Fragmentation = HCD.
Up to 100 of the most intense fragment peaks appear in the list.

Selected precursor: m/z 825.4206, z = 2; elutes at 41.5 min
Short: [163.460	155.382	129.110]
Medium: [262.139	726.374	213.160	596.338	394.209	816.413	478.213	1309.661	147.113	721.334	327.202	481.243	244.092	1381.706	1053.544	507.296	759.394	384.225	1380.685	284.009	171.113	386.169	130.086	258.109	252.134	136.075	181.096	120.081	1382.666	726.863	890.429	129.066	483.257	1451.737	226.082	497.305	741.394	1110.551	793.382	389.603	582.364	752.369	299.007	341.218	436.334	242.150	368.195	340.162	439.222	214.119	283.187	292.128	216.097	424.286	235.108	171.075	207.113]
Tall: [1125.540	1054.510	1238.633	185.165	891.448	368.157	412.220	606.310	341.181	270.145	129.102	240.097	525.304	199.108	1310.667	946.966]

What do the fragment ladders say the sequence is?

With m/z 825.4206 and charge 2+, the precursor has a neutral mass of 1648.827 Da.

The y-ion series, read from the C-terminus, with a start of 19.018 (water plus a proton):
y1 147.113: +128.095 = K
y2 262.139: +115.026 = D
y4 478.213: +216.074 = a gap consistent with D + T, or E + S
y5 606.310: +128.097 = K
y6 721.334: +115.024 = D
y8 891.448: +170.114 = a gap consistent with A + V, or G + L/I
y9 1054.510: +163.062 = Y
y10 1125.540: +71.030 = A
y11 1238.633: +113.093 = L/I
y12 1309.661: +71.028 = A
y13 1380.685: +71.024 = A
y14 1451.737: +71.052 = A
What is left from the last y ion to MH+: 198.10 = a gap consistent with P + T

b-ion series, N-terminus onward, starting at 1.007 (a proton):
b2 199.108: +198.101 = a gap consistent with P + T
b3 270.145: +71.037 = A
b4 341.181: +71.036 = A
b5 412.220: +71.039 = A
b6 525.304: +113.084 = L/I
b7 596.338: +71.034 = A
b8 759.394: +163.056 = Y
b9 816.413: +57.019 = G

Between the cleavages of b 816.413 and y 721.334, by the precursor mass: 113.09 = L/I

Combined: {198.101}AAALAYGLDK{216.074}DK. These steps give only the mass of each gap. Mass does not tell L from I, so L stands for either.

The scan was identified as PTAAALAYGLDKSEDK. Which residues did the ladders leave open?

PT accounts for the 198.101 gap (calc. 198.100).
SE accounts for the 216.074 gap (calc. 216.075).
The peptide's calculated mass is 1648.831 Da.

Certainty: firm, 99%
Annotation: y(1)-H2O+ = 129.102; y(1)-NH3+ = 130.086; Imm-Y = 136.075; y(1)+ = 147.113; a(2)+ = 171.113; b(2)-H2O+ = 181.096; b(2)+ = 199.108; int(AY-CO) = 207.113; int(AAA) = 214.119; int(AY) = 235.108; a(3)+ = 242.150; b(3)-H2O+ = 252.134; y(2)+ = 262.139; b(3)+ = 270.145; int(AYG) = 292.128; int(AAAL) = 327.202; b(4)+ = 341.181; a(5)+ = 384.225; b(5)-H2O+ = 394.209; b(5)+ = 412.220; y(4)+ = 478.213; a(6)+ = 497.305; b(6)-H2O+ = 507.296; b(6)+ = 525.304; b(7)+ = 596.338; y(5)+ = 606.310; y(6)+ = 721.334; y(14)++ = 726.374; b(8)-H2O+ = 741.394; b(15)++ = 752.369; b(8)+ = 759.394; b(9)+ = 816.413; y(8)+ = 891.448; y(9)+ = 1054.510; y(10)+ = 1125.540; y(11)+ = 1238.633; y(12)+ = 1309.661; y(12)+ iso1 = 1310.667; y(13)+ = 1380.685; y(14)+ = 1451.737